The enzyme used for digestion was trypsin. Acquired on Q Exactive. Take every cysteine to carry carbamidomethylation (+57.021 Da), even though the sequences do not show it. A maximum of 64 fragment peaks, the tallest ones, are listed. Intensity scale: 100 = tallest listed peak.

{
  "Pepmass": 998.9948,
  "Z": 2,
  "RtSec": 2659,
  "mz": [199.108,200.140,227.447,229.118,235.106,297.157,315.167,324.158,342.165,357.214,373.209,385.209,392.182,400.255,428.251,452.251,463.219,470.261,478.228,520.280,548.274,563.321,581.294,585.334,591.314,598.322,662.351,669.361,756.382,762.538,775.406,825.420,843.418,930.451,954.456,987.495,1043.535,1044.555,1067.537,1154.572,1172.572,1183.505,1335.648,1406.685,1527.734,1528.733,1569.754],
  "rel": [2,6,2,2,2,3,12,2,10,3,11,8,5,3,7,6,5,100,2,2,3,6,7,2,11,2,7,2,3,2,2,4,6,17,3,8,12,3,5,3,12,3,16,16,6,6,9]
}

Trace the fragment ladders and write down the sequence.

Converting the precursor at m/z 998.9948 (2+) to neutral mass gives 1995.975 Da.

Start at 19.018 (water plus a proton) and follow the y series from the C-terminus:
y? 373.209: +354.191 = a gap, left open
y? 470.261: +97.052 = P
y? 598.322: +128.061 = Q
y? 669.361: +71.039 = A
y? 756.382: +87.021 = S
y? 843.418: +87.036 = S
y? 930.451: +87.033 = S
y? 1043.535: +113.084 = L/I
y? 1172.572: +129.037 = E
y? 1335.648: +163.076 = Y
y? 1406.685: +71.037 = A
y? 1569.754: +163.069 = Y
Intact peptide (MH+) less the final y ion: 427.23 = a gap, left open

Reading from the N-terminal end, the b series starts at a proton (1.007):
b2 200.140: +199.133 = a gap that may be A + K (this step gives no order)
b3 315.167: +115.027 = D
b4 428.251: +113.084 = L/I
b5 591.314: +163.063 = Y
b6 662.351: +71.037 = A
b7 825.420: +163.069 = Y
b8 954.456: +129.036 = E
b9 1067.537: +113.081 = L/I
b10 1154.572: +87.035 = S
b? 1527.734: +373.162 = a gap, left open

Sequence with mass gaps: [199.133 Da]DLYAYELSSSAQP[354.191 Da]. L is written for L/I.

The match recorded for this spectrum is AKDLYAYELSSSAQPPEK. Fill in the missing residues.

- AK: calculated 199.132, observed 199.133
- PEK: calculated 354.190, observed 354.191
Peptide mass: 1995.979 Da (calculated).

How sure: very high
Assignments: 373.209 is y3, 470.261 is y4, 598.322 is y5, 669.361 is y6, 756.382 is y7, 843.418 is y8, 930.451 is y9, 1043.535 is y10, 1172.572 is y11, 1335.648 is y12, 1406.685 is y13, 1569.754 is y14, 200.140 is b2, 315.167 is b3, 428.251 is b4, 591.314 is b5, 662.351 is b6, 825.420 is b7, 954.456 is b8, 1067.537 is b9, 1154.572 is b10, 1527.734 is b14, 452.251 is y4-H2O, 581.294 is y5-NH3, 297.157 is b3-H2O, 400.255 is a4, 563.321 is a5, 229.118 is DL internal, 235.106 is YA internal, 324.158 is PPE internal, 357.214 is KDL internal, 392.182 is DLY internal, 463.219 is DLYA internal, 520.280 is KDLY internal, 1528.733 is b14 iso1